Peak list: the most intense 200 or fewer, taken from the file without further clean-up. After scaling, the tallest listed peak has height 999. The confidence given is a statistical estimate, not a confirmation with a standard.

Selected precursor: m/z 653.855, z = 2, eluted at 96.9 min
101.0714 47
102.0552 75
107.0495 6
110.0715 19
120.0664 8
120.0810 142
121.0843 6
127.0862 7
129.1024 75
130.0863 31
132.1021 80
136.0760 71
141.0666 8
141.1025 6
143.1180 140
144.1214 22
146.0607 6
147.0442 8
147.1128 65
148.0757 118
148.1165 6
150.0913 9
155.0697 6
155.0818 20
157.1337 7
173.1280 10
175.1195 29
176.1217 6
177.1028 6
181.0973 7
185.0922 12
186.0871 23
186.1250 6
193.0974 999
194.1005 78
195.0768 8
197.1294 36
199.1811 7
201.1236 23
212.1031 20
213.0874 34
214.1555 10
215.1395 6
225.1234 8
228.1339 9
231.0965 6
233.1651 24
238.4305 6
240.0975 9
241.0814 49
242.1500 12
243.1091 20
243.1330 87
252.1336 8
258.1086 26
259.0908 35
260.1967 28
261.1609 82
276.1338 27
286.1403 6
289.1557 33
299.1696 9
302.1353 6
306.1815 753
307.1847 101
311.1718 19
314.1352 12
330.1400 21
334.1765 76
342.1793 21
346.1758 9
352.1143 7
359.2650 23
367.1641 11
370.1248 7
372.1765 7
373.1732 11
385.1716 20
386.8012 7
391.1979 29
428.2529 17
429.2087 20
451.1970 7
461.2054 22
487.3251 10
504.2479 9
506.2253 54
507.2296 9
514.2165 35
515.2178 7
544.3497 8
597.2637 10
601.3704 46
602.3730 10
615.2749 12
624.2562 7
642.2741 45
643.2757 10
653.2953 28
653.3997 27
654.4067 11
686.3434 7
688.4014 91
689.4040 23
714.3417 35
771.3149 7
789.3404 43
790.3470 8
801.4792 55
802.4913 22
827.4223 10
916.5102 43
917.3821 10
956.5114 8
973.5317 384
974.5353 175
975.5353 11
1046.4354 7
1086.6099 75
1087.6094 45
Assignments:
- y1+, 147.1128
- y2+, 260.1967
- y3+, 359.2650
- y4+, 487.3251
- y5+, 544.3497
- y6+, 601.3704
- y7+, 688.4014
- y8+, 801.4792
- y9+, 916.5102
- y10+, 973.5317
- y11+, 1086.6099
- b2+, 334.1765
- b3+, 391.1979
- b4+, 506.2253
- y1-H2O+, 129.1024
- y1-NH3+, 130.0863
- y10-NH3+, 956.5114
- a1+, 193.0974
- a2+, 306.1815
- LS-CO internal, 173.1280
- GQ internal, 186.0871
- LS internal, 201.1236
- QV internal, 228.1339
- GGQ internal, 243.1091
- LGD internal, 286.1403
- SGGQ internal, 330.1400
- GGQV internal, 342.1793
- GDLS internal, 373.1732
- Q immonium, 101.0714
- Y immonium, 136.0760
- y1+ 13C, 148.1165
- a1+ 13C, 194.1005
- a2+ 13C, 307.1847
- b4+ 13C, 507.2296
- y6+ 13C, 602.3730
- y7+ 13C, 689.4040
- y10+ 13C, 974.5353
- y10+ 13C2, 975.5353
- y11+ 13C, 1087.6094
Candidate: (+57.02)-YLGDLSGGQVLK, 85%; another sequence or form, 15%
Modified residues: carbamidomethylation on the N-terminus
Calculated monoisotopic mass: 1305.6929 Da
Source protein: Heme oxygenase 1 (HMOX1, P09601)
Protein positions: 137-148
Protein's organism: Homo sapiens
Neutral mass: 1305.695 Da

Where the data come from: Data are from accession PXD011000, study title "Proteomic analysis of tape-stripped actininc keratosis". Derived from Homo sapiens. Sample details: material: skin stratum corneum (tape strip); clinical group: normal skin. The digesting enzyme was trypsin. The peptide ions were fragmented by HCD; the mass spectrometer was Q Exactive.